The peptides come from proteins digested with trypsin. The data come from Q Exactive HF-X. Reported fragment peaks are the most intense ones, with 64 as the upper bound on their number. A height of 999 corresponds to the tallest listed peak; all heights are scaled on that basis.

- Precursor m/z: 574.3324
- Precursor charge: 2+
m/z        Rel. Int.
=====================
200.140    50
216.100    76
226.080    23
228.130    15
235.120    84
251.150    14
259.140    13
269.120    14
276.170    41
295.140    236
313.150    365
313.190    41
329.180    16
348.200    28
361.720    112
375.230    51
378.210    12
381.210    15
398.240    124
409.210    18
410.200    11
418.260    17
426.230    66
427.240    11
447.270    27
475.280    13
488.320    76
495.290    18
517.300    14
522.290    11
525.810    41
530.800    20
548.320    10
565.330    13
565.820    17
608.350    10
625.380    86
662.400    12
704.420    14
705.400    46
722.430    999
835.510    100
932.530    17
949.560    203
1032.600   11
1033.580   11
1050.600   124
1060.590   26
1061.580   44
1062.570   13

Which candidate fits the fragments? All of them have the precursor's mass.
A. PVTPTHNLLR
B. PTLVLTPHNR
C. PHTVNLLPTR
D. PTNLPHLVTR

Selected: D, PTNLPHLVTR. Per candidate, the matched b and y ions number 2 for A, 5 for B, 4 for C and 15 for D.

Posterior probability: 99%
Fragment assignments:
  276.170 y2
  375.230 y3
  488.320 y4
  625.380 y5
  313.190 y5(2+)
  722.430 y6
  361.720 y6(2+)
  835.510 y7
  418.260 y7(2+)
  949.560 y8
  475.280 y8(2+)
  1050.600 y9
  525.810 y9(2+)
  313.150 b3
  426.230 b4
  259.140 y2-NH3
  608.350 y5-NH3
  704.420 y6-H2O
  705.400 y6-NH3
  932.530 y8-NH3
  1032.600 y9-H2O
  1033.580 y9-NH3
  517.300 y9-NH3(2+)
  295.140 b3-H2O
  409.210 b4-NH3
  378.210 b7-H2O(2+)
  398.240 a4
  565.330 precursor-H2O(2+)
  565.820 precursor-NH3(2+)
  235.120 int(PH)
  251.150 int(HL)
  329.180 int(TNL)
  348.200 int(LPH)
  447.270 int(PHLV)
  548.320 int(PHLVT)